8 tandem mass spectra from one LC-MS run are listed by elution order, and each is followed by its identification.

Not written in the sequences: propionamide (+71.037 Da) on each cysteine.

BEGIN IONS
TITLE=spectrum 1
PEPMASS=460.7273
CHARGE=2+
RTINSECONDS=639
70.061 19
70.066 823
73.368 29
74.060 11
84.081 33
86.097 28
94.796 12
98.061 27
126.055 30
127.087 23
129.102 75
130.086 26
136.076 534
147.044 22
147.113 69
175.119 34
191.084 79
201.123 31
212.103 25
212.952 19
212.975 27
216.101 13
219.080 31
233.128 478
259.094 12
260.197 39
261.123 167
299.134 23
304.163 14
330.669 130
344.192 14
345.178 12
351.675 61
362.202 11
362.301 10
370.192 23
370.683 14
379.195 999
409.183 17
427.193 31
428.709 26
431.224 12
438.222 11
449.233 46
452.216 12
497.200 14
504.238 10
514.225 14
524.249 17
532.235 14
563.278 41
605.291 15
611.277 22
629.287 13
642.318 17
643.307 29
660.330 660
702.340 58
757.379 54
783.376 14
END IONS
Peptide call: YPPNSQSK
Assignment confidence: 0.99
Error: +0.1 ppm
Matched intensity: 85%
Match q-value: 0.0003
Identified fragments:
mz,ion
147.11,y1
362.20,y3
449.23,y4
563.28,y5
660.33,y6
330.67,y6++
757.38,y7
379.20,y7++
261.12,b2
129.10,y1-H2O
130.09,y1-NH3
344.19,y3-H2O
345.18,y3-NH3
431.22,y4-H2O
642.32,y6-H2O
643.31,y6-NH3
370.19,y7-H2O++
370.68,y7-NH3++
233.13,a2
452.22,prec-NH3++
212.10,int PN
299.13,int PNS
427.19,int PNSQ
514.23,int PNSQS
524.25,int PPNSQ
611.28,int PPNSQS
70.07,imm P
84.08,imm K-NH3
136.08,imm Y

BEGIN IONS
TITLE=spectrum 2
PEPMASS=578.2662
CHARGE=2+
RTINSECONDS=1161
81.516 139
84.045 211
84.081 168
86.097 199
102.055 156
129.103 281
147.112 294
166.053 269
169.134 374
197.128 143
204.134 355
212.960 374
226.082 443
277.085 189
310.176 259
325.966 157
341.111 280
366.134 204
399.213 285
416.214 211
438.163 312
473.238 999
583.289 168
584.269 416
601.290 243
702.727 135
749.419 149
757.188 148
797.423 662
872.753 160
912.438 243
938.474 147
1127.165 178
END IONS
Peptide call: ENDPVQGPDGK
Assignment confidence: 0.99
Error: -2.2 ppm
Matched intensity: 70%
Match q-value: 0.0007
Identified fragments:
mz,ion
147.11,y1
204.13,y2
416.21,y4
473.24,y5
601.29,y6
797.42,y8
399.21,y8++
912.44,y9
129.10,y1-H2O
583.29,y6-H2O
584.27,y6-NH3
226.08,b2-H2O
341.11,b3-H2O
438.16,b4-H2O
102.06,a1
169.13,int PV-CO
197.13,int PV
84.05,imm E-H2O
84.08,imm K-NH3

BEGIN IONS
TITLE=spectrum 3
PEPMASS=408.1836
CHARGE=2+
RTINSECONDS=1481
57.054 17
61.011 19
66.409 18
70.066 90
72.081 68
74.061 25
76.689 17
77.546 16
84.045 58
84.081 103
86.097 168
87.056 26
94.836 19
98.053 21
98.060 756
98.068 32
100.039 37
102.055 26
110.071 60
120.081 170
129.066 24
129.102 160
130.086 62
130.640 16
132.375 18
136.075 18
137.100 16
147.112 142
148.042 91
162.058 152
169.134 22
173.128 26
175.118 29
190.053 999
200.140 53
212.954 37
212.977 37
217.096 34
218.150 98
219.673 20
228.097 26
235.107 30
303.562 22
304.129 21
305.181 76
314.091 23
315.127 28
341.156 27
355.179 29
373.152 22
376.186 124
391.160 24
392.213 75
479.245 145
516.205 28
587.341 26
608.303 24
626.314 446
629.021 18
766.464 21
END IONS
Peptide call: [Acetyl]-M[Oxidation]FSSSAK
Assignment confidence: 0.99
Error: -0.6 ppm
Matched intensity: 57%
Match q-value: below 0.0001
Identified fragments:
mz,ion
147.11,y1
218.15,y2
305.18,y3
392.21,y4
479.25,y5
626.31,y6
190.05,b1
129.10,y1-H2O
130.09,y1-NH3
200.14,y2-H2O
608.30,y6-H2O
162.06,a1
376.19,prec-CH4SO++
217.10,int FS-H2O
235.11,int FS
84.08,imm K-NH3
120.08,imm F

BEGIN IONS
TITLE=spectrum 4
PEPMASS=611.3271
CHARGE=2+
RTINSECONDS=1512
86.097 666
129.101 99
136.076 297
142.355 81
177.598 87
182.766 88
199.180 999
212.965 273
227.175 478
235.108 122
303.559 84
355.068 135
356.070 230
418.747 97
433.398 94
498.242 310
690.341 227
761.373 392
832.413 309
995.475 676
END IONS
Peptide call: IIYAAADNKDK
Assignment confidence: 0.90
Error: -0.4 ppm
Matched intensity: 80%
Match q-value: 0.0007
Identified fragments:
mz,ion
690.34,y6
761.37,y7
995.48,y9
498.24,y9++
227.18,b2
832.41,b8
129.10,y1-H2O
199.18,a2
235.11,int YA
86.10,imm L/I
136.08,imm Y

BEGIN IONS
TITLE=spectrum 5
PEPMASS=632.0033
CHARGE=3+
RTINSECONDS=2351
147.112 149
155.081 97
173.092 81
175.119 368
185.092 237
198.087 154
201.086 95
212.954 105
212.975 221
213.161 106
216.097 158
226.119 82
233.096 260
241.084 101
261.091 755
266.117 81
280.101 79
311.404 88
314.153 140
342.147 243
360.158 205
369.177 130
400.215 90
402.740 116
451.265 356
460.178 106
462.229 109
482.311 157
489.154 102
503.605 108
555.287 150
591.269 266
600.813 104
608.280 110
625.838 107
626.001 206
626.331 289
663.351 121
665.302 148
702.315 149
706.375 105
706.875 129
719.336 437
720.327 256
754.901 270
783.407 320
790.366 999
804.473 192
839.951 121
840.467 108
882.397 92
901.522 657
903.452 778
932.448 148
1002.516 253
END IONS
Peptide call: QSIGPSGQTHPPPQPLPR
Assignment confidence: 0.90
Error: +1.3 ppm
Matched intensity: 34%
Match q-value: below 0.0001
Identified fragments:
mz,ion
175.12,y1
482.31,y4
804.47,y7
402.74,y7++
901.52,y8
451.27,y8++
706.38,y13++
754.90,y14++
783.41,y15++
839.95,y16++
216.10,b2
625.84,y11-NH3++
198.09,b2-H2O
369.18,b4-NH3
626.00,prec-H2O+++
626.33,prec-NH3+++
608.28,int PSGQTH
706.88,y13++ isotope

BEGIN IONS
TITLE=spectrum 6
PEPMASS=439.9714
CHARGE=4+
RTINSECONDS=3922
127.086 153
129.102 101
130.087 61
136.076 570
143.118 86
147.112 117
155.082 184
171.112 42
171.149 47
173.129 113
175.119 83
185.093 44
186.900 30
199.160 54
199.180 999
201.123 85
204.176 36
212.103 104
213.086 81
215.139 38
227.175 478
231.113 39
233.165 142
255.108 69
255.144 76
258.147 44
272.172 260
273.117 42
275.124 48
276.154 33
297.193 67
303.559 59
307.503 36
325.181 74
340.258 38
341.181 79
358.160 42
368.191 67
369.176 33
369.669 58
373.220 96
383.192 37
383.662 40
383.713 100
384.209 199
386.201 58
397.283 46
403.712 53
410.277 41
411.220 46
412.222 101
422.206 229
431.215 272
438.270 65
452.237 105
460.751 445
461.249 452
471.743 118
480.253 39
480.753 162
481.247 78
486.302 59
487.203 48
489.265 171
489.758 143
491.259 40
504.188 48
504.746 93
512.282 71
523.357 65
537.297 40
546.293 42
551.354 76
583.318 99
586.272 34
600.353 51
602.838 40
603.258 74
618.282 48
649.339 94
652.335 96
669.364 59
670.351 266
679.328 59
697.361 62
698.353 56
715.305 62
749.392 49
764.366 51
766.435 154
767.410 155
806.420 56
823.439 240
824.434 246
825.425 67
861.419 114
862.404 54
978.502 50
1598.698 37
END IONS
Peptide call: QGSLYSLFPDHHVEK
Assignment confidence: 0.99
Error: -0.9 ppm
Matched intensity: 21%
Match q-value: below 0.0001
Identified fragments:
mz,ion
147.11,y1
276.15,y2
512.28,y4
649.34,y5
764.37,y6
861.42,y7
431.22,y7++
504.75,y8++
273.12,b3
386.20,b4
129.10,y1-H2O
130.09,y1-NH3
258.15,y2-H2O
422.21,y7-H2O++
255.11,b3-H2O
368.19,b4-H2O
369.18,b4-NH3
618.28,b6-H2O
487.20,int PDHH
586.27,int PDHHV
136.08,imm Y

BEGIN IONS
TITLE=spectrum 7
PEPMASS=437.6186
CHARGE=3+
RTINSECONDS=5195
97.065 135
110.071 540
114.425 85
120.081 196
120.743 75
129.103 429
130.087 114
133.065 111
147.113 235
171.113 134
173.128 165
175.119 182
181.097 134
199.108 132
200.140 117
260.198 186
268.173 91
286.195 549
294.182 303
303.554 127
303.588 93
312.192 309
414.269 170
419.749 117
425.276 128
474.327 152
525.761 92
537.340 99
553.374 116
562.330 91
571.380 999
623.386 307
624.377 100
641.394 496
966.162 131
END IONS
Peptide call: NLKLTAVPTLLK
Assignment confidence: 0.90
Error: +0.5 ppm
Matched intensity: 65%
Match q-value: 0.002
Identified fragments:
mz,ion
147.11,y1
260.20,y2
474.33,y4
571.38,y5
286.20,y5++
641.39,b6
129.10,y1-H2O
130.09,y1-NH3
553.37,y5-H2O
623.39,b6-H2O
624.38,b6-NH3
312.19,b6-H2O++
200.14,a2
171.11,int AV
181.10,int PT-H2O
199.11,int PT
414.27,int KLTA
425.28,int PTLL

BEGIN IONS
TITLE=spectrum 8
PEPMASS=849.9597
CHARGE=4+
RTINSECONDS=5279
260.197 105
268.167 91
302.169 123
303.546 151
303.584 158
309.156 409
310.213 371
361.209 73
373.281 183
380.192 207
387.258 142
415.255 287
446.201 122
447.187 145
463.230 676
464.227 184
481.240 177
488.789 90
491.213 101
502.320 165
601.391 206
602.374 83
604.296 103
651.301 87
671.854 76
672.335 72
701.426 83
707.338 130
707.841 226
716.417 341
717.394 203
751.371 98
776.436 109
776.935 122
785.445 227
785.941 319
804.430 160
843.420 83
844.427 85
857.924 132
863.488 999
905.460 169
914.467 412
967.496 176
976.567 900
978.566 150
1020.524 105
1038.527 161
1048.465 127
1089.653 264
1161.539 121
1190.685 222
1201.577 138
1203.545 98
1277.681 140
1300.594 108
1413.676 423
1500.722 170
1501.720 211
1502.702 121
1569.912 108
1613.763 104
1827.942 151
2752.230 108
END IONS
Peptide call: LTISPDYAYGATGHPGIIPPNATLIFDVELLK
Assignment confidence: 0.90
Error: +2.4 ppm
Matched intensity: 57%
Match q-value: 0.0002
Identified fragments:
mz,ion
260.20,y2
373.28,y3
502.32,y4
601.39,y5
716.42,y6
863.49,y7
976.57,y8
488.79,y8++
1089.65,y9
785.45,y14++
415.26,b4
857.92,b17++
1827.94,b18
914.47,b18++
776.44,y14-H2O++
776.94,y14-NH3++
310.21,b3-H2O
843.42,b8-H2O
905.46,b18-H2O++
387.26,a4
268.17,int PGI
302.17,int TIS
309.16,int PPN
380.19,int PPNA
447.19,int PDYA
481.24,int PPNAT
491.21,int FDVE
785.94,y14++ isotope
844.43,b8-H2O isotope

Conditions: The sample analysed here came from Bos taurus. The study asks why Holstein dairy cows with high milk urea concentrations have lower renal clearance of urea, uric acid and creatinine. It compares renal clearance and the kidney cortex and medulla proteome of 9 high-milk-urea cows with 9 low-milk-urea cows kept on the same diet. Recorded for this sample: strain: German Holstein; material: kidney cortex and medulla; medium: total mixed ration, 15% crude protein. The enzyme used for digestion was trypsin. Recorded on Q Exactive HF.